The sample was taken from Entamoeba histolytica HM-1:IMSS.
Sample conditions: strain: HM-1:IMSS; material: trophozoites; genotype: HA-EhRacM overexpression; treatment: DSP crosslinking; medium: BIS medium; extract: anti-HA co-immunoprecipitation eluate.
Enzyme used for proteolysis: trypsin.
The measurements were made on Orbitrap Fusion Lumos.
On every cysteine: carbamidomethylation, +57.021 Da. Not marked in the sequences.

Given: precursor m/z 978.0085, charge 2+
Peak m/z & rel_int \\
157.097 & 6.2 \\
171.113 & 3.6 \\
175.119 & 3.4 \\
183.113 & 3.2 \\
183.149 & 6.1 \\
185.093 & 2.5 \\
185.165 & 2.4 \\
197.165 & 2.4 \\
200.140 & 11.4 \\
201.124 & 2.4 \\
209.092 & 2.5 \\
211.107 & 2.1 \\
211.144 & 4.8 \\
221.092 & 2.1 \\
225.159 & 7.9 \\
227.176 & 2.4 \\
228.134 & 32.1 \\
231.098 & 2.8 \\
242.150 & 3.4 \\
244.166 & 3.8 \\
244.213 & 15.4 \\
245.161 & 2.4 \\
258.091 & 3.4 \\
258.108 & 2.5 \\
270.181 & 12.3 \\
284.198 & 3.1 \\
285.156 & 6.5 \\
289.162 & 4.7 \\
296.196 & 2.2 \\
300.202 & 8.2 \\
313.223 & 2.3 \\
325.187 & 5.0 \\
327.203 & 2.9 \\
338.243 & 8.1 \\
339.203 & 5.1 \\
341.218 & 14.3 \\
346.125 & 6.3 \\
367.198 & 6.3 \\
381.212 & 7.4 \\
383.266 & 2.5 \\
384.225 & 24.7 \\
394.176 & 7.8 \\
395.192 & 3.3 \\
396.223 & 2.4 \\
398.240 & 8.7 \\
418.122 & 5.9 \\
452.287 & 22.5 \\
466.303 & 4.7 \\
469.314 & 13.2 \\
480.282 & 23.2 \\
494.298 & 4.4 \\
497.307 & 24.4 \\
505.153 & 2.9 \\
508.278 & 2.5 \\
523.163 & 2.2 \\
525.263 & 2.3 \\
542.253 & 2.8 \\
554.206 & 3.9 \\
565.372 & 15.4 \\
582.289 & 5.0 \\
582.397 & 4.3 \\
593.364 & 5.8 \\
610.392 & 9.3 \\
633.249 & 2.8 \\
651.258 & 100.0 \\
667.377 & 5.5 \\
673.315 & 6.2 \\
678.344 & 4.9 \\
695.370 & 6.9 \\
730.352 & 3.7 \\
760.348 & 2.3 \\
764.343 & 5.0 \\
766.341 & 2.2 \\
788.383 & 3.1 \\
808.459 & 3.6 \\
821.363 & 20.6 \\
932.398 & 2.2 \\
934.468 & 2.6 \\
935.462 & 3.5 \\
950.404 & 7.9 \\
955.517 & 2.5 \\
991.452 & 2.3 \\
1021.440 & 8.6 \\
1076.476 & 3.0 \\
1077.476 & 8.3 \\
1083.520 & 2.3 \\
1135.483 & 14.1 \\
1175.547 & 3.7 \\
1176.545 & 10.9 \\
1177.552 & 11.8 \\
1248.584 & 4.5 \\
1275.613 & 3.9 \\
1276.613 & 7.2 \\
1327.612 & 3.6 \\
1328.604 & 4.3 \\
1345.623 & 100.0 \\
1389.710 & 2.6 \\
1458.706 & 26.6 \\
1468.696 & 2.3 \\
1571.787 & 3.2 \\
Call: GVLNILPINAEGLPCCSK
P(correct): 99%
Molecular formula: C84H143N23O26S2 | Monoisotopic mass: 1954.0016 Da | Share of listed intensity explained: 66% | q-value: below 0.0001 | Source protein: WW domain-containing protein (EHI_068340, C4LU27) | Location: 441-458 | Precursor neutral mass: 1954.002 Da
Peak identities:
- 157.097: b2+
- 171.113: int GL
- 183.149: int LP-CO
- 200.140: int LN-CO
- 211.144: int LP
- 227.176: int IL
- 228.134: int LN
- 258.091: int PC
- 258.108: int AEG
- 270.181: b3+
- 325.187: int PIN
- 327.203: int VLN
- 341.218: int LNI
- 367.198: b4-NH3+
- 384.225: b4+
- 394.176: y3+
- 396.223: int PINA
- 418.122: int PCC
- 469.314: a5+
- 480.282: b5-NH3+
- 497.307: b5+
- 505.153: int PCCS
- 525.263: int PINAE
- 554.206: y4+
- 582.289: int PINAEG
- 582.397: a6+
- 593.364: b6-NH3+
- 610.392: b6+
- 633.249: y5-H2O+
- 651.258: y5+
- 673.315: y12++
- 764.343: y6+
- 821.363: y7+
- 932.398: y8-H2O+
- 950.404: y8+
- 1021.440: y9+
- 1135.483: y10+
- 1327.612: y12-H2O+
- 1328.604: y12-NH3+
- 1345.623: y12+
- 1458.706: y13+
- 1571.787: y14+